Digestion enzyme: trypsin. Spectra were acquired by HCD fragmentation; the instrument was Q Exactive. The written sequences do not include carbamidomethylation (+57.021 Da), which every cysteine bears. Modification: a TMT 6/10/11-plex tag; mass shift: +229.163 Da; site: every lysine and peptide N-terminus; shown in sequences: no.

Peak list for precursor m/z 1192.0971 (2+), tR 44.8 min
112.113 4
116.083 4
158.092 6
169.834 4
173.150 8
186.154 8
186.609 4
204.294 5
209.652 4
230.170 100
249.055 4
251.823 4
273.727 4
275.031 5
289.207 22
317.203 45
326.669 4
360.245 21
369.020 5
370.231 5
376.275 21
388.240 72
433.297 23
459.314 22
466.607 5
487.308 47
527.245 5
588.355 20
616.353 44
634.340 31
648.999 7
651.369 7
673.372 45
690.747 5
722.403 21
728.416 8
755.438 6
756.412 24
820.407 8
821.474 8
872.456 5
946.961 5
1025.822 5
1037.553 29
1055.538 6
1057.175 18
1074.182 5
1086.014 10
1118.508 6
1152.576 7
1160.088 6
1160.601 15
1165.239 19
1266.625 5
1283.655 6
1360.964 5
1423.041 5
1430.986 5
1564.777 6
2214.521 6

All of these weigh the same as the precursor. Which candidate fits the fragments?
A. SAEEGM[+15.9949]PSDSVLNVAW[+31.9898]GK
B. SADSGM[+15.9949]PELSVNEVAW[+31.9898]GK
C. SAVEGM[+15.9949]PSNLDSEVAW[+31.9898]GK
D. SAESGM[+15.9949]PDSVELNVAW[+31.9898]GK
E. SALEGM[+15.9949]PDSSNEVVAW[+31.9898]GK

Result: C, SAVEGM[+15.9949]PSNLDSEVAW[+31.9898]GK. A count of matched b and y ions gives 7 for A, 7 for B, 13 for C, 7 for D and 7 for E.

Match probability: 0.90
Annotation: 230.17 is whole tag; 289.21 is a1; 317.20 is b1; 360.25 is a2; 370.23 is b2-H2O; 376.28 is y1; 388.24 is b2; 433.30 is y2; 459.31 is a3; 487.31 is b3; 527.25 is PSNLD internal; 588.36 is a4; 616.35 is b4; 634.34 is y3-NH3; 651.37 is y3; 673.37 is b5; 722.40 is y4; 756.41 is b6-CH4SO; 820.41 is b6; 821.47 is y5; 1037.55 is y7; 1152.58 is y8